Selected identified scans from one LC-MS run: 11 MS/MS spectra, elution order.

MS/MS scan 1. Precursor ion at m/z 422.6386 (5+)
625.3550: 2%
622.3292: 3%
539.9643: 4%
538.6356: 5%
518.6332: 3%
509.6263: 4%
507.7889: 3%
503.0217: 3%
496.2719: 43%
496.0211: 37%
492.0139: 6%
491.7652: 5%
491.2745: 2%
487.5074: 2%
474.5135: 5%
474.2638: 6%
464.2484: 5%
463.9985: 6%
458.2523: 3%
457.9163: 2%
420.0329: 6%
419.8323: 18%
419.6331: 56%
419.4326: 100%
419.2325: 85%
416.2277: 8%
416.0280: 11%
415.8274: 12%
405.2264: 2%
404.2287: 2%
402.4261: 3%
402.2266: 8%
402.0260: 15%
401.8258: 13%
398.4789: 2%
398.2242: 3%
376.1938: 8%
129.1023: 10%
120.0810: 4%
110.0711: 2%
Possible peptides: {"KKYRREAYHRVFVNRS": 0.90}
Modifications: none | Precursor mass error: +2.9 ppm | Explained intensity: 56%
Peak annotations:
mz,ion
110.0711,imm. H
120.0810,imm. F
129.1023,b2++
376.1938,y3
419.2325,precursor-NH3^5
419.4326,precursor-NH3^5 isotope
419.6331,precursor-NH3^5 2nd isotope
419.8323,precursor-NH3^5 3rd isotope
507.7889,y8++
622.3292,y5

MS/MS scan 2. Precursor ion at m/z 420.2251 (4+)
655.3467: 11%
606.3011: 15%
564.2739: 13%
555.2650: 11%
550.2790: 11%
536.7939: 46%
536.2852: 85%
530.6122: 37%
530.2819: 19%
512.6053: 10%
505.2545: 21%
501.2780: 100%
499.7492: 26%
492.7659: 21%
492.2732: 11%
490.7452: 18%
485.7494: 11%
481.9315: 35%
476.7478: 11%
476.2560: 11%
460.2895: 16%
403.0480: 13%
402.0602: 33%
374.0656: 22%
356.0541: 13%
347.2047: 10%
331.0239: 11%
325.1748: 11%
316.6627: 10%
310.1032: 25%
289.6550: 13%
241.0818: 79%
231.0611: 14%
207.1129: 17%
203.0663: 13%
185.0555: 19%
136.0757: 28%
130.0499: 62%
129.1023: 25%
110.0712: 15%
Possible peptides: {"AYRNTAQRQEIRTA": 0.99}
Modifications: none | Precursor mass error: +0.4 ppm | Explained intensity: 44%
Peak annotations:
mz,ion
136.0757,imm. Y
207.1129,a2
347.2047,y3
460.2895,y4
481.9315,y12+++
492.2732,y8-H2O++
492.7659,y8-NH3++
501.2780,y8++
505.2545,b4
530.2819,b13+++
536.2852,y13+++
536.7939,y9++
606.3011,b5

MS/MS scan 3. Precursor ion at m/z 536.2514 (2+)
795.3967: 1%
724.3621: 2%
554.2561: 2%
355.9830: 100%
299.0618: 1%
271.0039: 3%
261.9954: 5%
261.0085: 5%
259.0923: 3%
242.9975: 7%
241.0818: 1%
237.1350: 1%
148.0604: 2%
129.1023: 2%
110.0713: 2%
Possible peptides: {"HVTSEIGAEE": 0.90}
Modifications: none | Precursor mass error: +0.2 ppm | Explained intensity: 9%
Peak annotations:
mz,ion
110.0713,imm. H
148.0604,y1
237.1350,b2
259.0923,y2-H2O
554.2561,b5
724.3621,b7
795.3967,b8

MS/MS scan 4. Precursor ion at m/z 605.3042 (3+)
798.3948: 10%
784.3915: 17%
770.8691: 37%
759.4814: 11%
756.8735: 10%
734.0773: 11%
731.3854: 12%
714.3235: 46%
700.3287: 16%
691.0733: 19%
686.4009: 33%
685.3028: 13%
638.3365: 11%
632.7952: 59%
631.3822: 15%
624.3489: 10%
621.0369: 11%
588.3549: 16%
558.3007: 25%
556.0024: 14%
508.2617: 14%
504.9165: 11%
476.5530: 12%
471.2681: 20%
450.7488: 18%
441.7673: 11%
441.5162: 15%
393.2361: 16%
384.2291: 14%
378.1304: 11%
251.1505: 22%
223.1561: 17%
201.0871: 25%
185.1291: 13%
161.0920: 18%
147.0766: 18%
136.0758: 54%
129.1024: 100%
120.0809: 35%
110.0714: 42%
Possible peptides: {"HLQDYDQARHYLLAA": 0.90}
Modifications: none | Precursor mass error: +0.0 ppm | Explained intensity: 33%
Peak annotations:
mz,ion
110.0714,imm. H
136.0758,imm. Y
161.0920,y2
223.1561,a2
251.1505,b2
632.7952,b10++
714.3235,b11++
770.8691,b12++

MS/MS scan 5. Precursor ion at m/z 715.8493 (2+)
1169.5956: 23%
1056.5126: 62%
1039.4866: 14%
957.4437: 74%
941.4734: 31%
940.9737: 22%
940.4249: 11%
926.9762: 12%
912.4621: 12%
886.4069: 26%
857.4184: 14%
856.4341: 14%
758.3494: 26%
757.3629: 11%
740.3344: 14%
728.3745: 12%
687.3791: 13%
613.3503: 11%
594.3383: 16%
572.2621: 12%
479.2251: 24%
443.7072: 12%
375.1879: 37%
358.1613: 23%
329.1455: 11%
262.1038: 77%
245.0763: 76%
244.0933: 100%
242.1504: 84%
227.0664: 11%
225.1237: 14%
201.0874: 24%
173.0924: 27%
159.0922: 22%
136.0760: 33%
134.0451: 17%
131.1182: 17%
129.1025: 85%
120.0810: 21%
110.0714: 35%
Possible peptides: {"AEQDKWQAVLQD": 0.99}
Modifications: none | Precursor mass error: +0.2 ppm | Explained intensity: 66%
Peak annotations:
mz,ion
134.0451,y1
159.0922,imm. W
173.0924,a2
201.0874,b2
242.1504,LQ internal
244.0933,y2-H2O
245.0763,y2-NH3
262.1038,y2
329.1455,b3
358.1613,y3-NH3
375.1879,y3
443.7072,b7++
479.2251,b8++
740.3344,b6-H2O
758.3494,b6
886.4069,b7
940.4249,b8-NH3
957.4437,b8
1039.4866,b9-NH3
1056.5126,b9
1169.5956,b10

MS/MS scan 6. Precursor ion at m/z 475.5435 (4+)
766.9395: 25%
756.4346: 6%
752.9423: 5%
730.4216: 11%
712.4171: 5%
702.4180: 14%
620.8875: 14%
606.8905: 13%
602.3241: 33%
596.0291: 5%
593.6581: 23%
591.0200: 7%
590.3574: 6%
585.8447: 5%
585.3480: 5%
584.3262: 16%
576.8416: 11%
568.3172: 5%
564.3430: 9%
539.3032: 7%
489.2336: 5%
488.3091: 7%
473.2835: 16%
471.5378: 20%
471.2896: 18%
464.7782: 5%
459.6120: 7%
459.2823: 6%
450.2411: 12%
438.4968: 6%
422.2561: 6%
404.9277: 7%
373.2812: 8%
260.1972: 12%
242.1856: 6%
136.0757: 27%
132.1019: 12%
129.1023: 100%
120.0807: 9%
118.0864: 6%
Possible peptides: {"KKEETAKLIEKLDIKL": 0.99}
Modifications: none | Precursor mass error: -0.2 ppm | Explained intensity: 37%
Peak annotations:
mz,ion
129.1023,b2++
132.1019,y1
242.1856,y2-H2O
260.1972,y2
373.2812,y3
464.7782,b8++
471.2896,b12+++
488.3091,y4
576.8416,b10-H2O++
585.8447,b10++
591.0200,y15+++

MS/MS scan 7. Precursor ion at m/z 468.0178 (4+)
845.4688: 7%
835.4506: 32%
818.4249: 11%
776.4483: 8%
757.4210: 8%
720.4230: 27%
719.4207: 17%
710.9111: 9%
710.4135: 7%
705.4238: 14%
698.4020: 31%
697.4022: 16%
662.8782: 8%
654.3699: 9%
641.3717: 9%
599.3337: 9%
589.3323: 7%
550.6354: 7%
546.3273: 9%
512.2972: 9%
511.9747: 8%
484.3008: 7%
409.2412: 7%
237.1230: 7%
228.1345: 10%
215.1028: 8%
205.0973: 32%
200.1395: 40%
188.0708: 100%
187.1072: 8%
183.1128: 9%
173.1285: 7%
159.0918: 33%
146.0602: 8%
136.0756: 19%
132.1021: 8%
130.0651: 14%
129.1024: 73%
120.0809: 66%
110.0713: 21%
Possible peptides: {"NIKTLEHRGFKLNIW": 0.90}
Modifications: none | Precursor mass error: +0.0 ppm | Explained intensity: 36%
Peak annotations:
mz,ion
110.0713,imm. H
120.0809,imm. F
159.0918,imm. W
200.1395,a2
205.0973,y1
228.1345,b2
654.3699,b11-NH3++
662.8782,b11++
710.4135,b12-H2O++
710.9111,b12-NH3++
719.4207,b12++
757.4210,y12++
776.4483,b13++

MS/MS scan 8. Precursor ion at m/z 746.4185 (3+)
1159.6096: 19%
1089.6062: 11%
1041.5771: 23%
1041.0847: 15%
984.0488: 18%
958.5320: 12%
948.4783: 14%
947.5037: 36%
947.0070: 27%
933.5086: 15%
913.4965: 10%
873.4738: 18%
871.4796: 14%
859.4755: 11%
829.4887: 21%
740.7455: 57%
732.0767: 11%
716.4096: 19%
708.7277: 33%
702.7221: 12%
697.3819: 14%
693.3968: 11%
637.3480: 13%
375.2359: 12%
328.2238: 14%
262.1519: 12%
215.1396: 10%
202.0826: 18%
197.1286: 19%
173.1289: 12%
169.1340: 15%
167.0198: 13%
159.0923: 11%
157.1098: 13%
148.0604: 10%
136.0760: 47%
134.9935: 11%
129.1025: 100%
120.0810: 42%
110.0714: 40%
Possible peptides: {"RNPQTARQAHLYRGIFPVL": 0.90}
Modifications: none | Precursor mass error: -0.2 ppm | Explained intensity: 44%
Peak annotations:
mz,ion
110.0714,imm. H
120.0810,imm. F
136.0760,imm. Y
328.2238,y3
637.3480,b11++
740.7455,precursor-NH3+++
871.4796,y15++
873.4738,b15-NH3++
947.0070,b16-NH3++
947.5037,b16-NH3++ isotope
984.0488,y17++
1041.0847,y18++
1041.5771,y18++ isotope

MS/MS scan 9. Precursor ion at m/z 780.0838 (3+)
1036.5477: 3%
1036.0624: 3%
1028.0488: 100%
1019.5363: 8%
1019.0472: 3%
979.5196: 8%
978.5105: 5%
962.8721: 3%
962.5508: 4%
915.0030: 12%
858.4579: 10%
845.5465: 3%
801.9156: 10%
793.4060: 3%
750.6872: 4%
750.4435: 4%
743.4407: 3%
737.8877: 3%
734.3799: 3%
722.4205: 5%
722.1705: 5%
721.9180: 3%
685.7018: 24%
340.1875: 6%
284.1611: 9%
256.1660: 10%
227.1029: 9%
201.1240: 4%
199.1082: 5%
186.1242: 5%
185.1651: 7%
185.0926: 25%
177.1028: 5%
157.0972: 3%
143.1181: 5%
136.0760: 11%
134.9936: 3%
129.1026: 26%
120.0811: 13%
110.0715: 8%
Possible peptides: {"[Acetyl]-AAVPELLQQQEEDRSKLRSV": 0.90}
Modifications: acetylation on the N-terminus | Precursor mass error: +0.3 ppm | Explained intensity: 65%
Peak annotations:
mz,ion
157.0972,a2
185.0926,b2
199.1082,PE-CO internal
227.1029,PE internal
256.1660,a3
284.1611,b3
340.1875,PEL internal
685.7018,y17+++
737.8877,y12++
793.4060,y13-NH3++
801.9156,y13++
858.4579,y14++
915.0030,y15++
979.5196,y16++
1019.0472,y17-H2O++
1019.5363,y17-NH3++
1028.0488,y17++

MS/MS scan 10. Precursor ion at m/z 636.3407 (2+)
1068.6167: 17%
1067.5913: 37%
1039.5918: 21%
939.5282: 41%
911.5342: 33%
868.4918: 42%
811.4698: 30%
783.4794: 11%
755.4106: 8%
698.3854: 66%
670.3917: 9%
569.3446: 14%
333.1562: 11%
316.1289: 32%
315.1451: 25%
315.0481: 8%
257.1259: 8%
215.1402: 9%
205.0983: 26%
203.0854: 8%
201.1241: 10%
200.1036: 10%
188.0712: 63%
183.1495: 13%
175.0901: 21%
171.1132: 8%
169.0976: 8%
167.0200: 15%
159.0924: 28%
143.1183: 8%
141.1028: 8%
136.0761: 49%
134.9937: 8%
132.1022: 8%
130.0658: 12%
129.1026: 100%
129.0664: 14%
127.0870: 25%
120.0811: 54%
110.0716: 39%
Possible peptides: {"ARDILEIGAQW": 0.99}
Modifications: none | Precursor mass error: -0.1 ppm | Explained intensity: 45%
Peak annotations:
mz,ion
159.0924,imm. W
205.0983,y1
257.1259,GAQ internal
315.1451,y2-H2O
316.1289,y2-NH3
333.1562,y2
569.3446,b5
670.3917,a6
698.3854,b6
783.4794,a7
811.4698,b7
868.4918,b8
911.5342,a9
939.5282,b9
1039.5918,a10
1067.5913,b10

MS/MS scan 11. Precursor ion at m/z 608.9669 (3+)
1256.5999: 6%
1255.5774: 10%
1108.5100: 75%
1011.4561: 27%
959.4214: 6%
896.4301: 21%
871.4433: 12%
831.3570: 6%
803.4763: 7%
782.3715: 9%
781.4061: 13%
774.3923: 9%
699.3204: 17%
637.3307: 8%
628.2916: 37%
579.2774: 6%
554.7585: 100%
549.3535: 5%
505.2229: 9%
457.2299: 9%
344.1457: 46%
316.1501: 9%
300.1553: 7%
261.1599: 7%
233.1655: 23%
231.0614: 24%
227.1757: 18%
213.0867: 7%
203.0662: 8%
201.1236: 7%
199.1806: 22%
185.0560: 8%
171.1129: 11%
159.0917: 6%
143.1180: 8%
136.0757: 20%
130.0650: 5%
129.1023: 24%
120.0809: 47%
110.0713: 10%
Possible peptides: {"DDLIIFPDDCEFKRV": 0.99}
Modifications: none | Precursor mass error: +1.4 ppm | Explained intensity: 72%
Peak annotations:
mz,ion
120.0809,imm. F
199.1806,LI-CO internal
203.0662,a2
213.0867,PD internal
227.1757,LI internal
231.0614,b2
233.1655,IF-CO internal
261.1599,IF internal
316.1501,a3
344.1457,b3
457.2299,b4
549.3535,y4
554.7585,y9++
628.2916,y10++
781.4061,y6
896.4301,y7
1011.4561,y8
1108.5100,y9
1255.5774,y10

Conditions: The study covers Escherichia coli and Homo sapiens. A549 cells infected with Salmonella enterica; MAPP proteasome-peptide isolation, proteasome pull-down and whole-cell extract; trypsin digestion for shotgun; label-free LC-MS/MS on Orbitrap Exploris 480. Experimental condition: strain: A549; material: cells. The spectra come from peptides that were not subjected to protease digestion. Measured on Orbitrap Exploris 480 (HCD).